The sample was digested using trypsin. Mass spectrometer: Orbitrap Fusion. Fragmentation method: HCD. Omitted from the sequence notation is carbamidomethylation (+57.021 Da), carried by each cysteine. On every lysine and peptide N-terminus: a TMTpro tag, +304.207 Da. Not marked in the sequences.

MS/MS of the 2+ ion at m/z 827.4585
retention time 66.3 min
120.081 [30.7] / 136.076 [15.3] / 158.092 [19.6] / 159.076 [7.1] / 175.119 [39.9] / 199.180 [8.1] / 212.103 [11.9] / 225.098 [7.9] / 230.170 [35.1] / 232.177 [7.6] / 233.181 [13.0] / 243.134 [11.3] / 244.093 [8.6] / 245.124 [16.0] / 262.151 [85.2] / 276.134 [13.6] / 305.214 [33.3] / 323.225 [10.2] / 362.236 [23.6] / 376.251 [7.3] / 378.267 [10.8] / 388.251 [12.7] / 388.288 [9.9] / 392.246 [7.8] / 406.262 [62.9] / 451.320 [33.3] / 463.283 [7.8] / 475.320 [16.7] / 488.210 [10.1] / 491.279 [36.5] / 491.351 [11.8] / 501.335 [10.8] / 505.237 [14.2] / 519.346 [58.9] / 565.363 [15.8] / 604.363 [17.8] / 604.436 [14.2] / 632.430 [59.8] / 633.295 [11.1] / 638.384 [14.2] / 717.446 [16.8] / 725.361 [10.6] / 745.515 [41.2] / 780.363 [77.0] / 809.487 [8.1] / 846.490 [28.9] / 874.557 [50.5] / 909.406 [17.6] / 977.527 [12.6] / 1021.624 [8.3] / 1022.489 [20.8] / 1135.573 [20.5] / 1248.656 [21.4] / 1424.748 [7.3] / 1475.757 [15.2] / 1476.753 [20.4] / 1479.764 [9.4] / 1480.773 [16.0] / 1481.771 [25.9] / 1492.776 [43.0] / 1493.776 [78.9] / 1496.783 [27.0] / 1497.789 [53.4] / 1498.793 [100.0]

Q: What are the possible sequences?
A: TLLLEFQNESR
Certainty: 0.99

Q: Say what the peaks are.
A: immonium F 120.081, y1-NH3 158.092, y1 175.119, internal LE 243.134, internal NE 244.093, y2-NH3 245.124, y2 262.151, internal FQ 276.134, tag ion 305.214, a1 378.267, b1 406.262, y4-NH3 488.210, a2 491.351, b2-H2O 501.335, y4 505.237, b2 519.346, a3 604.436, b3 632.430, y5 633.295, b4 745.515, y6 780.363, b5 874.557, y7 909.406, b6 1021.624, y8 1022.489, y9 1135.573, y10 1248.656

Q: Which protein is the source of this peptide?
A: Tyrosine-protein phosphatase non-receptor type 12 (Ptpn12, A6K5C4), residues 177 to 187; number of other genes with the same peptide: 1.

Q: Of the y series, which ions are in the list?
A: y1, y2, y4, y5, y6, y7, y8, y9 and y10.